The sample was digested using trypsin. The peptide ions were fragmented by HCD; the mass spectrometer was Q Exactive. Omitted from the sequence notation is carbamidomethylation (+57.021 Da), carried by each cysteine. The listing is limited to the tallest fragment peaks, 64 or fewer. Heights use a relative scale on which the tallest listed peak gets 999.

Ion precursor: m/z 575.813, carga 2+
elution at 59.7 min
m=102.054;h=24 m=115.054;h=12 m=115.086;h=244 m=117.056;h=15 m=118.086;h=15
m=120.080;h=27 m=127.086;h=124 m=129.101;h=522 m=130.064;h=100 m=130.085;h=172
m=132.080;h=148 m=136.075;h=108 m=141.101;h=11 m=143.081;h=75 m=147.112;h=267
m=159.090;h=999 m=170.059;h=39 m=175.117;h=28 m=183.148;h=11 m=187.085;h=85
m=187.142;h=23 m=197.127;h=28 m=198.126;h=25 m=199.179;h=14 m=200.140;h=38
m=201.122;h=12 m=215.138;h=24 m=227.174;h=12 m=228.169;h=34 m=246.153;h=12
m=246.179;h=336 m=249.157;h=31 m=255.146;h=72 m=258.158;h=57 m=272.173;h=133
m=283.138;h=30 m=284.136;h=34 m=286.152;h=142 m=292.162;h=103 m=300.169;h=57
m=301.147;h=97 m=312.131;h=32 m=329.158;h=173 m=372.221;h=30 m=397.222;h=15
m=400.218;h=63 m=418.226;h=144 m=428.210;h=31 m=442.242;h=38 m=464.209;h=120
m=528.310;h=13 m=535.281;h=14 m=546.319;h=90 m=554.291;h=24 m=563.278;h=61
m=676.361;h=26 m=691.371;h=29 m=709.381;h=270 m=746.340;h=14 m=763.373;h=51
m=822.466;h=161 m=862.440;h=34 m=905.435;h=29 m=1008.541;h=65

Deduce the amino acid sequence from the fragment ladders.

Precursor at m/z 575.813 and 2+, hence neutral mass 1149.611 Da.

y series, C-terminal end first, starting from the mass of water plus a proton (19.018):
y1 147.112: +128.094 = K
y2 246.179: +99.067 = V
y4 418.226: +172.047 = a gap that may be D + G (this step gives no order)
y5 546.319: +128.093 = K
y6 709.381: +163.062 = Y
y7 822.466: +113.085 = L/I
y8 1008.541: +186.075 = W
Spacing between the final y ion and MH+: 142.08 = perhaps A + A

The b ladder begins at 1.007 (a proton) and is read from the N-terminus:
b? 143.081: +142.074 = perhaps A + A
b? 329.158: +186.077 = W
b? 442.242: +113.084 = L/I

Combined: <142.074>WLYK<172.047>VK. These steps give only the mass of each gap. Read L as L or I.

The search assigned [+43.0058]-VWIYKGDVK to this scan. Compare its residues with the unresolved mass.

- [+43.0058]-V: calculated 142.074, observed 142.074
- GD: calculated 172.048, observed 172.047
The peptide's calculated mass is 1149.618 Da.

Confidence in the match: 90%
Annotated peaks:
- 159.09: W immonium
- 129.10: y1-18
- 246.18: y2
- 709.38: y6
- 147.11: y1
- 115.09: a1
- 329.16: b2
- 130.09: y1-17
- 822.47: y7
- 418.23: y4
- 272.17: int WI-28
- 464.21: int YKGD
- 136.08: Y immonium
- 292.16: int YK
- 301.15: int KGD
- 546.32: y5
- 143.08: b1
- 1008.54: y8
- 400.22: y4-18
- 300.17: int WI
- 442.24: b3
- 228.17: y2-18
- 691.37: y6-18
- 528.31: y5-18